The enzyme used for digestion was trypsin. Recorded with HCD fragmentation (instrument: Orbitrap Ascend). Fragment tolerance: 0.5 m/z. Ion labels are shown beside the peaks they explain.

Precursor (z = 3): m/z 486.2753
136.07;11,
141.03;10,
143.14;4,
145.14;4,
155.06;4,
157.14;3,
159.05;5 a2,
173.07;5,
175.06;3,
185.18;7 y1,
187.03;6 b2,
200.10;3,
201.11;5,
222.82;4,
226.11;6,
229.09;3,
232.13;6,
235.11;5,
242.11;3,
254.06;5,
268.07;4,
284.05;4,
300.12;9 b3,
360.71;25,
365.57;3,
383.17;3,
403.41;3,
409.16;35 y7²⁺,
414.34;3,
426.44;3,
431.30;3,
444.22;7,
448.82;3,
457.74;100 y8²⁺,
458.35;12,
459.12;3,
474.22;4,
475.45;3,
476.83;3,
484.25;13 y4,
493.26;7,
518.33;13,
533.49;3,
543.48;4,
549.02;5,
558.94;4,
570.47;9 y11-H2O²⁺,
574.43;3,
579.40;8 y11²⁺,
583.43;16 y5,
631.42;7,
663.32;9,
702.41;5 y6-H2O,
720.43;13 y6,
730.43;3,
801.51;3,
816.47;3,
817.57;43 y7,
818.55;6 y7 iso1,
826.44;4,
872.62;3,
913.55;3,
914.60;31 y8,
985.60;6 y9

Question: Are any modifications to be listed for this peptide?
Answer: Yes. Reportable: a heavy SILAC label on R14.

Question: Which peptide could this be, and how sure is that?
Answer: ADLATAPPHVTVVR(+10.01)
How sure: high

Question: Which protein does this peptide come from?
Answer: Leucine-rich repeat-containing protein 47 (LRRC47, Q8N1G4), residues 570 to 583.

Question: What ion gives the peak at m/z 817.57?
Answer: The m/z 817.57 peak is y7, meaning the last 7 residues (PHVTVVR), charge 1+.

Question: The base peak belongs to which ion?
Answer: m/z 457.74 = y8²⁺; the last 8 residues (PPHVTVVR), charge 2+.

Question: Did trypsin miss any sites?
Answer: There are none.